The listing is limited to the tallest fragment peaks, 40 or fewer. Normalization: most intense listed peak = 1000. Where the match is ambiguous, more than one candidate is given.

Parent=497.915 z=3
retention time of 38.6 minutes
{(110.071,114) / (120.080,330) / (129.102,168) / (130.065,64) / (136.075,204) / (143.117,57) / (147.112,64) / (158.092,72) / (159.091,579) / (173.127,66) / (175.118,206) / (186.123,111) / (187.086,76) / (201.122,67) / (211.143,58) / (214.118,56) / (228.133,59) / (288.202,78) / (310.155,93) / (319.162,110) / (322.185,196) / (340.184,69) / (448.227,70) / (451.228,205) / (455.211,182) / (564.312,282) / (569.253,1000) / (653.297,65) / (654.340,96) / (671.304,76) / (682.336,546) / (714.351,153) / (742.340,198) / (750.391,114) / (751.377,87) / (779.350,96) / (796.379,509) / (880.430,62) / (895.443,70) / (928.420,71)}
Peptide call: DGSRPASAWLEFR
ID confidence: 99%
Modifications: none
Calculated mass: 1490.7266 Da
Measured neutral mass: 1490.723 Da
Order not fixed by the main ion series: D1-S7
Peak assignments:
- 175.118: y(1)
- 322.185: y(2)
- 451.228: y(3)
- 564.312: y(4)
- 750.391: y(5)
- 671.304: b(7)
- 742.340: b(8)
- 928.420: b(9)
- 158.092: y(1)-NH3
- 653.297: b(7)-H2O
- 714.351: a(8)
- 120.080: imm(F)
- 159.091: imm(W)

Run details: Sample conditions: organism: human gut metagenome; material: feces (ex vivo cultured gut microbiota). Cleavage enzyme: trypsin. Fragmentation was carried out by HCD, with Orbitrap Exploris 480 as the instrument.